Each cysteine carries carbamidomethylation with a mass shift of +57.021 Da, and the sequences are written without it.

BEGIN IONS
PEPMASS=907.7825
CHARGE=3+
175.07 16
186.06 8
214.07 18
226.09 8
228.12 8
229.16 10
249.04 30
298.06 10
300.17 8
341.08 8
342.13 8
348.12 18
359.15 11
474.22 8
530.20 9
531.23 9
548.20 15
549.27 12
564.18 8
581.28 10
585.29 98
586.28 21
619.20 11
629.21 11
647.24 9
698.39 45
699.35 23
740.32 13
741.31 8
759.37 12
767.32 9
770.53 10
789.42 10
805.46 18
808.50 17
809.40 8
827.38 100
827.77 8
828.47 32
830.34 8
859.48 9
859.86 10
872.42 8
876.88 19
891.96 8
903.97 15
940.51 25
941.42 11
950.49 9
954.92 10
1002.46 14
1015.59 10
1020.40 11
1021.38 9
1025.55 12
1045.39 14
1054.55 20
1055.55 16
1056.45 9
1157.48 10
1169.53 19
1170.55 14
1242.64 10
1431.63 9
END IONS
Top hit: TM[Oxidation]VEAVKDETGLDFDNLELPEAIR
How sure: 0.99
PTMs: oxidation on M2; Theoretical neutral mass: 2720.3215 Da; Precursor mass error: +1.5 ppm; Bond coverage: 13 of 23; Organism: Trichodesmium erythraeum; Observed mass: 2720.326 Da
Fragment matches:
mz,ion
175.07,y1+
359.15,y3+
585.29,y5+
698.39,y6+
827.38,y7+
940.51,y8+
1054.55,y9+
1169.53,y10+
1431.63,y12+
249.04,b2+
348.12,b3+
548.20,b5+
647.24,b6+
530.20,b5-H2O+
629.21,b6-H2O+
872.42,b8-H2O+
1002.46,b9-NH3+
586.28,y5+ isotope
699.35,y6+ isotope
941.42,y8+ isotope
1055.55,y9+ isotope
1170.55,y10+ isotope

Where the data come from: The sample derives from Trichodesmium erythraeum IMS101. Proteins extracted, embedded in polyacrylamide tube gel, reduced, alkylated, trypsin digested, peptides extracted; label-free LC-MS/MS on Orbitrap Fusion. Sample details: strain: IMS101. Enzyme: trypsin. Spectrometer: Orbitrap Fusion. MS2 resolution: low (0.5 m/z tolerance).